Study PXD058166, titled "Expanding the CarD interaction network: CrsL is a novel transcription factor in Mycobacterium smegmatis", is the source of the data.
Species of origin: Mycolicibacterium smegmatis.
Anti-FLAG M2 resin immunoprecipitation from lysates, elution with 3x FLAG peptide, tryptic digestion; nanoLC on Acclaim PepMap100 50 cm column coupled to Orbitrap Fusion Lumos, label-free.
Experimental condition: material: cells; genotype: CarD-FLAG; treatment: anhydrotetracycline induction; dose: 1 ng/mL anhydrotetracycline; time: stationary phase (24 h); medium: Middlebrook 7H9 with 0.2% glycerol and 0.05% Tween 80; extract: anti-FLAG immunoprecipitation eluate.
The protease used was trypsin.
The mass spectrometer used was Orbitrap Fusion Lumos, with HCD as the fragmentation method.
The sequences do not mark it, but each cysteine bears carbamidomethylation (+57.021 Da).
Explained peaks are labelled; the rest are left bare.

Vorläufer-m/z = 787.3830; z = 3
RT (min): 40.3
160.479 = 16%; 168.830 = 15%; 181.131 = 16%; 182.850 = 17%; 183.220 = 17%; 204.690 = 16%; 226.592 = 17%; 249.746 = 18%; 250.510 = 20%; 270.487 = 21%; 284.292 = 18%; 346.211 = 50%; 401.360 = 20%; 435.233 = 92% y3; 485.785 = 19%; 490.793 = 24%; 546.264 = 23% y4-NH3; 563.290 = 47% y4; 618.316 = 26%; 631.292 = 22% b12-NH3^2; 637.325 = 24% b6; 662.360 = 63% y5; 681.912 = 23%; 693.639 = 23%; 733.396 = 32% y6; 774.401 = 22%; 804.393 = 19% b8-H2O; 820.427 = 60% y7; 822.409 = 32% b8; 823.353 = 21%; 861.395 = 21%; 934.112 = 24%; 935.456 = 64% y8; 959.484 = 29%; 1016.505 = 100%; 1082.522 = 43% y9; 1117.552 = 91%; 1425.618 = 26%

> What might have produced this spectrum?
LHEGTVGQLNNDFDSAVQPYR
Match confidence: 99%
Close rivals: none found

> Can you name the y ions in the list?
y3, y4, y5, y6, y7, y8 and y9.

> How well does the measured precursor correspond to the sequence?
The theoretical m/z is 787.3804, which gives an error of +3.3 ppm.

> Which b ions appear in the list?
b6 and b8.